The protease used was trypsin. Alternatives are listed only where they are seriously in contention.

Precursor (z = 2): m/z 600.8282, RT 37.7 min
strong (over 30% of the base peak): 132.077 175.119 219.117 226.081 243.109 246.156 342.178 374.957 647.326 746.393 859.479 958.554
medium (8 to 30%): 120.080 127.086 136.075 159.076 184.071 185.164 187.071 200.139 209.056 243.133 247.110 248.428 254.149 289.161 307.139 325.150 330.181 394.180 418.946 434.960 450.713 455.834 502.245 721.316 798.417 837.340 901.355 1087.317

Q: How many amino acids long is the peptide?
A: 10 amino acid residues.

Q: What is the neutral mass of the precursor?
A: 1199.642 Da, found by subtracting 1.00728 from the m/z and multiplying the difference by 2.

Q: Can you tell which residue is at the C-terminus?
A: Arginine, R.

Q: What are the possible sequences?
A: NQVLVFTHSR
Posterior probability: 0.99
Not ruled out: none in contention

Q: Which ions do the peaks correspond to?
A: 120.080 F immonium, 175.119 y_1, 226.081 b_2-NH3, 243.109 b_2, 325.150 b_3-NH3, 342.178 b_3, 647.326 y_5, 746.393 y_6, 859.479 y_7, 958.554 y_8

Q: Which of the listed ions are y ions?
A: y1, y5, y6, y7 and y8.

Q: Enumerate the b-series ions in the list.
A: b2 and b3.